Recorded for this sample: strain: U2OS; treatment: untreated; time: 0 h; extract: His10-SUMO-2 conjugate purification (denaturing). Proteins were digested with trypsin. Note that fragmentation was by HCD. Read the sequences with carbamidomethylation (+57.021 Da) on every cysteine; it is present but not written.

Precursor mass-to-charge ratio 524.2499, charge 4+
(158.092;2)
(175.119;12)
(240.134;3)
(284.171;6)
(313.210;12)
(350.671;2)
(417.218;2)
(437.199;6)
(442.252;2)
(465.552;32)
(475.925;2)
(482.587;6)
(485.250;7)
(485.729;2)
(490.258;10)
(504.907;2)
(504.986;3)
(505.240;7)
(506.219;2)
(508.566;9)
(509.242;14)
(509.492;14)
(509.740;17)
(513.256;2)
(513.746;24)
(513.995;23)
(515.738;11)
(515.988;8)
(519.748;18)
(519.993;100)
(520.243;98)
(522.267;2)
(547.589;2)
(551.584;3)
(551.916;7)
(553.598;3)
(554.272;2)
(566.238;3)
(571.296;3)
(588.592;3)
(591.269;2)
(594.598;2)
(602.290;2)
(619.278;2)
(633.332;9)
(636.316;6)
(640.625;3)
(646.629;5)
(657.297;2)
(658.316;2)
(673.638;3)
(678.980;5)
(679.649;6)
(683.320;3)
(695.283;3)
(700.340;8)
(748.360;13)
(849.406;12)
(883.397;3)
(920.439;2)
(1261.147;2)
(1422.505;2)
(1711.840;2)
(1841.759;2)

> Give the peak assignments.
175.119 -> y1, 437.199 -> y3, 566.238 -> y4, 695.283 -> y5, 465.552 -> y10³⁺, 508.566 -> y11³⁺, 551.584 -> y12³⁺, 594.598 -> y13³⁺, 646.629 -> y14³⁺, 313.210 -> b2, 442.252 -> b3, 571.296 -> b4, 700.340 -> b5, 350.671 -> b5²⁺, 636.316 -> b9²⁺, 640.625 -> b14³⁺, 158.092 -> y1-NH3, 554.272 -> b4-NH3, 485.729 -> b7-NH3²⁺, 519.748 -> prec-H2O⁴⁺, 519.993 -> prec-NH3⁴⁺, 520.243 -> prec-NH3⁴⁺ iso1

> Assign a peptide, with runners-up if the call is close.
RREEEMRRQQEEMMR 99%

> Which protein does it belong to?
Non-POU domain-containing octamer-binding protein (NONO, Q15233), residues 350 to 364.